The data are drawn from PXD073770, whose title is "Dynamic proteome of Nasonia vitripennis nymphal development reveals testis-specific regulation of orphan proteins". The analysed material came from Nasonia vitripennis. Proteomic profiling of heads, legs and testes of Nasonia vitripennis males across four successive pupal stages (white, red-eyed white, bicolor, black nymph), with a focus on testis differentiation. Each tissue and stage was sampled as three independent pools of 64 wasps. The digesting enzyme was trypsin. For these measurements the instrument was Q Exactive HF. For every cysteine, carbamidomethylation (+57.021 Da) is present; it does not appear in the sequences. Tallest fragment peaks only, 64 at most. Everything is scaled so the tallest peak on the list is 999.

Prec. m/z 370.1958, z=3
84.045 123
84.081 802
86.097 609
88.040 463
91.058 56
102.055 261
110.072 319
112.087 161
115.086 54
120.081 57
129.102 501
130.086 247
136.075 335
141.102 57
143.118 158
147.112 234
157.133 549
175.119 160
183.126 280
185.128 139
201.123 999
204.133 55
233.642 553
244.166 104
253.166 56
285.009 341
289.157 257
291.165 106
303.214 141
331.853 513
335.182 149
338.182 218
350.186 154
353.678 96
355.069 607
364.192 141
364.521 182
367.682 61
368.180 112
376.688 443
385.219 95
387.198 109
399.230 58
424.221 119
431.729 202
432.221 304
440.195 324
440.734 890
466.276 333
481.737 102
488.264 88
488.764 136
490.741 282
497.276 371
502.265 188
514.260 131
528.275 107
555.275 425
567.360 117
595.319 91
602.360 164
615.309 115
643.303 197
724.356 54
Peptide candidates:
  DLREEYRK - 99%
Formula: C47H77N15O16
Monoisotopic mass: 1107.5673 Da
Error: -1.5 ppm
Explained intensity: 61%
Bond coverage: 7 of 7
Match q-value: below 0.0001
Neutral mass: 1107.566 Da
Order not shown by the fragments: none
Assigned peaks: {"84.045": "immonium E-H2O", "84.081": "immonium K-NH3", "86.097": "immonium L/I", "88.040": "a1", "102.055": "immonium E", "112.087": "immonium R-NH3", "129.102": "y1-H2O", "130.086": "y1-NH3", "136.075": "immonium Y", "147.112": "y1", "201.123": "a2", "233.642": "y3++", "289.157": "y4-H2O++", "303.214": "y2", "331.853": "y7+++", "353.678": "y5-H2O++", "364.192": "parent-H2O+++", "364.521": "parent-NH3+++", "385.219": "b3", "431.729": "y6-H2O++", "432.221": "y6-NH3++", "440.734": "y6++", "466.276": "y3", "481.737": "b7++", "488.764": "y7-NH3++", "497.276": "y7++", "514.260": "b4", "528.275": "internal LREE", "595.319": "y4", "615.309": "a5", "643.303": "b5", "724.356": "y5"}